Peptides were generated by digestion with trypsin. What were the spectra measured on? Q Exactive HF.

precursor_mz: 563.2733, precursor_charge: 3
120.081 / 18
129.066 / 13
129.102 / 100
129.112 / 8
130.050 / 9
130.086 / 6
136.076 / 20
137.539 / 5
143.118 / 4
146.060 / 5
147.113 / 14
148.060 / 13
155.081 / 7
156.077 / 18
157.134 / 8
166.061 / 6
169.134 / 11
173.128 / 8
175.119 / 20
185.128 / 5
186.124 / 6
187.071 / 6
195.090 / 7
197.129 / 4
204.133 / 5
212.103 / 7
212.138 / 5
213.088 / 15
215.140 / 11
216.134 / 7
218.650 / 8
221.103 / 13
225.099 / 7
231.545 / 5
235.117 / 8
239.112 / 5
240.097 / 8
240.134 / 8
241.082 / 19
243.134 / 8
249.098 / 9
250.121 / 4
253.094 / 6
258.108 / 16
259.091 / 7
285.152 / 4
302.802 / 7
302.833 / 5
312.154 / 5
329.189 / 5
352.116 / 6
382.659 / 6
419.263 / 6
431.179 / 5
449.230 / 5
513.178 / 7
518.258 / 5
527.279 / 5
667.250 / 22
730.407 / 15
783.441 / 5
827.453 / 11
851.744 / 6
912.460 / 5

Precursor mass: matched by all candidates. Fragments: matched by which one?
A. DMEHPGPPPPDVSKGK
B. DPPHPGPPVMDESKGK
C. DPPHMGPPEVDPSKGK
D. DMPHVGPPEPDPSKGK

It's A: DMEHPGPPPPDVSKGK. Ion types: b and y; matched: 9 for A, 4 for B, 6 for C and 3 for D.

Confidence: 99%
Peak annotations:
y1-H2O: 129.102
y1-NH3: 130.086
y1: 147.113
y2-H2O: 186.124
y2: 204.133
b7^2: 382.659
y4: 419.263
b8^2: 431.179
b4: 513.178
b6: 667.250
y7: 730.407
y8: 827.453